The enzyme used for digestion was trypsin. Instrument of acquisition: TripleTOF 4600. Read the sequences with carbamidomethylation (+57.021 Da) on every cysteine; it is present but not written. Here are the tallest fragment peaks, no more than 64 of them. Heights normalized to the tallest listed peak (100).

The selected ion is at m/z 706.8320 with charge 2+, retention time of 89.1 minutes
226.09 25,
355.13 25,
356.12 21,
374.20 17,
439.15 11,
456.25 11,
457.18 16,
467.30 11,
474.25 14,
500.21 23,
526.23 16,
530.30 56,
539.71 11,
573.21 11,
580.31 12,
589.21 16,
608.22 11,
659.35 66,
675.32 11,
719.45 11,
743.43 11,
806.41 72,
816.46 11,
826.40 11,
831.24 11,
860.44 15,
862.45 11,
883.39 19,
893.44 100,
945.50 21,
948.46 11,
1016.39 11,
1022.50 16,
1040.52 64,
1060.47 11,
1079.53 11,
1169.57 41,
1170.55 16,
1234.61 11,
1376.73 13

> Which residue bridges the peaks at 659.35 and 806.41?
Taking the difference yields 147.06, in agreement with phenylalanine (F), residue mass 147.07.

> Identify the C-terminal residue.
Arginine, i.e. R.

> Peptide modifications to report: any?
The answer is no.

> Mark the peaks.
b3-H2O	355.13
y5	530.30
y6	659.35
y7	806.41
y8	893.44
y9-H2O	1022.50
y9	1040.52
y10	1169.57

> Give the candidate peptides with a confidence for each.
#1 ENEFSFEGNAIR (secure, 99%)

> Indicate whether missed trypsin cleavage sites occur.
None were missed.

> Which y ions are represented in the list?
y5, y6, y7, y8, y9 and y10.

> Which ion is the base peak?
The peak at m/z 893.44 is assigned to y8, which represents the last 8 residues (SFEGNAIR), charge 1+.